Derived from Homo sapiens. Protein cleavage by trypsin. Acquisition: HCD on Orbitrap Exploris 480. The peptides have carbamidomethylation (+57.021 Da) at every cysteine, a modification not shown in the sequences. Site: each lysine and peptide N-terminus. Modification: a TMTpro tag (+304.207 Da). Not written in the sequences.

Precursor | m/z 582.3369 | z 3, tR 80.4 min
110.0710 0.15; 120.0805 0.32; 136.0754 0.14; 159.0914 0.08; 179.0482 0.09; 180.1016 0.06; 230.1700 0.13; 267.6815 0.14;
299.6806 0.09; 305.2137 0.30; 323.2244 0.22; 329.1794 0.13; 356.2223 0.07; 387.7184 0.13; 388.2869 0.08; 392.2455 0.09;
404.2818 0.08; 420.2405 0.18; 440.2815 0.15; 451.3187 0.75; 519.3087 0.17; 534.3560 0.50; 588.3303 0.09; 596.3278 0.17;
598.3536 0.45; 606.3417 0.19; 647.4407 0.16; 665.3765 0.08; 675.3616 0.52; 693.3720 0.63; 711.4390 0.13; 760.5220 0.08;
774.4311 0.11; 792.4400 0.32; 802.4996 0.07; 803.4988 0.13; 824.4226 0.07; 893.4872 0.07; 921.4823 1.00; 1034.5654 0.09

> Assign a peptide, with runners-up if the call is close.
DVSSVELLM[Oxidation]K
Confidence in the match: almost certain

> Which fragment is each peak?
267.68 y2-CH4SO++, 299.68 y2++, 305.21 whole tag, 356.22 y3++, 392.25 a1, 420.24 b1, 451.32 y1, 519.31 b2, 534.36 y2-CH4SO, 588.33 b3-H2O, 598.35 y2, 606.34 b3, 647.44 y3-CH4SO, 665.38 a4, 675.36 b4-H2O, 693.37 b4, 711.44 y3, 760.52 y4-CH4SO, 774.43 b5-H2O, 792.44 b5, 893.49 a6, 921.48 b6, 1034.57 b7

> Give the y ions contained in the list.
y1, y2 and y3.

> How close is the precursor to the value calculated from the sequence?
Taking 582.3385 as the calculated m/z, the error equals -2.8 ppm.

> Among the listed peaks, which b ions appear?
b1, b2, b3, b4, b5, b6 and b7.

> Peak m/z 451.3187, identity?
Ion: y1. m/z: 451.3187. Corresponds to the last residue (K), charge 1+.